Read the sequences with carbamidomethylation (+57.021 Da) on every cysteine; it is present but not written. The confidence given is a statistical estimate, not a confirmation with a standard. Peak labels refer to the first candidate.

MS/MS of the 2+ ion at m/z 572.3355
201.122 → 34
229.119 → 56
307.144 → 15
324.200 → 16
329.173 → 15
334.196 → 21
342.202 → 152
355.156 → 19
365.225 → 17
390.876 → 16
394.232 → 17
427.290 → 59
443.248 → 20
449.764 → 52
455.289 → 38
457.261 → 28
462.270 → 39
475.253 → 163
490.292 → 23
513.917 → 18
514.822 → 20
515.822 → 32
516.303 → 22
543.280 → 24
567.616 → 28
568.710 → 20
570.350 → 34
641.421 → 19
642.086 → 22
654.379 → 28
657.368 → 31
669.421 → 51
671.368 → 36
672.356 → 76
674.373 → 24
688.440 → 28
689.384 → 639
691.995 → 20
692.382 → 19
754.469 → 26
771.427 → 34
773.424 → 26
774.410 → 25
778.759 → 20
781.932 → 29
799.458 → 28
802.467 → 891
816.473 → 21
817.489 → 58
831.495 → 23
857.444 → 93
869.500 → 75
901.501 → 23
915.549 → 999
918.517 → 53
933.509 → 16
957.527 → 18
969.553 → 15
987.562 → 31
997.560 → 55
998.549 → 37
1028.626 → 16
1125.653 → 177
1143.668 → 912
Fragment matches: 475.253 [y4] | 689.384 [y5 +K[+86.0368]] | 802.467 [y6 +L] | 915.549 [y7 +L] | 1028.626 [y8 +L] | 514.822 [y8 2+] | 229.119 [b2 +DL] | 342.202 [b3 +L] | 455.289 [b4 +L] | 669.421 [b5 +K[+86.0368]] | 869.500 [b7 +EA] | 997.560 [b8 +Q] | 671.368 [y5-H2O] | 672.356 [y5-NH3] | 449.764 [y7-NH3 2+] | 201.122 [a2] | 427.290 [a4] | 641.421 [a5] | 1143.668 [precursor] | 543.280 [int(K[+86.0368]EAQ)] | 570.350 [int(LLK[+86.0368]E)]
Ranked matches:
  DLLLK[+86.0368]EAQK (fairly high, 90%)
Mods: hydroxyisobutyrylation on K5
Mass error: +1.5 ppm
Explained intensity: 77%
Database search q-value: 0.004
Protein match: 2-oxoglutarate dehydrogenase complex component E1 (Ogdh, Q60597)
Position in protein: 939-947
Taxon: Mus musculus
Measured neutral mass: 1142.656 Da
Cleavage: one end was not made by the enzyme

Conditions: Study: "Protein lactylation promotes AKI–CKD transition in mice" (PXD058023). The sample was obtained from Mus musculus. Experimental condition: material: kidney. Peptides were generated by digestion with trypsin. MS/MS acquired on timsTOF Pro. These are deconvoluted peaks, so an ion of higher charge, the precursor included, can appear at its 1+ m/z.